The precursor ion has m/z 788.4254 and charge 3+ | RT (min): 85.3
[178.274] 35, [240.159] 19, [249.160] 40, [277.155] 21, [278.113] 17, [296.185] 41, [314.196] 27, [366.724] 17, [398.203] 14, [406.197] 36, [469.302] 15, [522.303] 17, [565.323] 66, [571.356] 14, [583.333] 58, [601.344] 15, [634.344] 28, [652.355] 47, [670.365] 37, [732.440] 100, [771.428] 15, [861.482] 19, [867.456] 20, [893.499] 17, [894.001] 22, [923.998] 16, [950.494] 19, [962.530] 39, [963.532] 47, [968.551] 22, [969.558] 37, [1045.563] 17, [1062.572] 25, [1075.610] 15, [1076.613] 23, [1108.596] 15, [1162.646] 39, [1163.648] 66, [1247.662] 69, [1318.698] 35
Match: YNSTLPLAQNVSLTEPILSRF
Conf.: highly likely, 90%
Modified residues: none; Theoretical neutral mass: 2362.2533 Da; Precursor error: +0.5 ppm; Protein: DNA replication licensing factor MCM2 (MCM2, P29469); Location: 657-677; Taxon: Saccharomyces cerevisiae; Measured neutral mass: 2362.254 Da
Interpreted peaks: {"y4": 522.303, "y6": 732.440, "y6 2+": 366.724, "y7": 861.482, "y8": 962.530, "y9": 1075.610, "y10": 1162.646, "b2": 278.113, "y8 isotope": 963.532}

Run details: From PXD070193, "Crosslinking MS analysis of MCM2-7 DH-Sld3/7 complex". This sample is of Saccharomyces cerevisiae origin. Crosslinking mass spectrometry was used to check the 3D organisation of the phosphorylated MCM2-7 double hexamer bound to Sld3-Sld7, especially the flexible Sld3/7 regions, in support of cryo-EM models. A single BS3-crosslinked preparation was digested and fractionated by size exclusion chromatography, and each fraction was analysed by LC-MS/MS, with some fractions injected twice. Recorded for this sample: run type: fraction series; material: purified MCM2-7 double hexamer-Sld3/Sld7 protein complex; treatment: BS3 crosslinking; dose: 5 mM BS3; extract: tryptic peptides, size exclusion enriched crosslinked peptides; fraction: SEC fraction 8. Digestion of the proteins employed trypsin. Instrument = Orbitrap Fusion Lumos.